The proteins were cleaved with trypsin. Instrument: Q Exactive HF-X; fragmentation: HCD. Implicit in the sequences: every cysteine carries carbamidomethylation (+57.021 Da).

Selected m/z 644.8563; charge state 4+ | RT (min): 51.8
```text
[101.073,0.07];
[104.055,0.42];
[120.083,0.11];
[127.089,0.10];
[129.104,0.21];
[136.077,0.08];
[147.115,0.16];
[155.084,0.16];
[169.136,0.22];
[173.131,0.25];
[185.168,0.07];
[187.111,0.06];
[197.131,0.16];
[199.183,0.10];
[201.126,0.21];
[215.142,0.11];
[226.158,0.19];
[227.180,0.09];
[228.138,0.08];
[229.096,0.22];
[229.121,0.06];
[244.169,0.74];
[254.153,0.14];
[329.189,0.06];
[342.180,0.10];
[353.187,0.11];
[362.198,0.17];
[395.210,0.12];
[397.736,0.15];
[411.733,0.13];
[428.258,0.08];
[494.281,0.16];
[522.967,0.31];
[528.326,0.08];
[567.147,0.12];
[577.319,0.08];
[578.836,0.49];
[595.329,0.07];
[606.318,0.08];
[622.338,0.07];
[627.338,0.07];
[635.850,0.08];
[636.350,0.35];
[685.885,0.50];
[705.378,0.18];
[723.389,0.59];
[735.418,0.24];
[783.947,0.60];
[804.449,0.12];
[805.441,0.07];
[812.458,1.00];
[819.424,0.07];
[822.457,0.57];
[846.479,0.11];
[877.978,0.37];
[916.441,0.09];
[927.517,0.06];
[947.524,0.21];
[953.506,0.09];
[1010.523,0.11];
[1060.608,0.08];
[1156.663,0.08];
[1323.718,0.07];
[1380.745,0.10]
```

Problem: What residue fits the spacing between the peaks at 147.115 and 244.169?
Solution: With a residue mass of 97.053, proline (P) matches the gap of 97.054.

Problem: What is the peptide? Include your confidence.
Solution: TVGHVTQVMGPVVDVRFPEGNLPK
Confidence in the match: firm

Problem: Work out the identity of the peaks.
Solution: Q immonium (101.073); M immonium (104.055); F immonium (120.083); internal GP-CO (127.089); y1-H2O (129.104); y1 (147.115); internal GP (155.084); internal PV-CO (169.136); a2 (173.131); internal PV (197.131); b2 (201.126); y2-H2O (226.158); internal QV (228.138); y2 (244.169); internal GPV (254.153); y6++ (329.189); b7++ (362.198); b4 (395.210); b8++ (411.733); internal VTQV (428.258); b5 (494.281); y14+++ (522.967); y5 (528.326); b6-H2O (577.319); y10++ (578.836); b6 (595.329); y11++ (636.350); y12++ (685.885); b7-H2O (705.378); b7 (723.389); y13++ (735.418); y14++ (783.947); b8-H2O (804.449); y15++ (812.458); b8 (822.457); y16++ (877.978); y17++ (927.517); b9 (953.506); b10 (1010.523); y10 (1156.663)

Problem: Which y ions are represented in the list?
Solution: y1, y2, y5, y6, y10, y11, y12, y13, y14, y15, y16 and y17.

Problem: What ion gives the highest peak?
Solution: m/z 812.458, ion y15++, the last 15 residues (GPVVDVRFPEGNLPK), charge 2+.

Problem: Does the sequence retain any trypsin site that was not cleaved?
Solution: 1 altogether: after R16.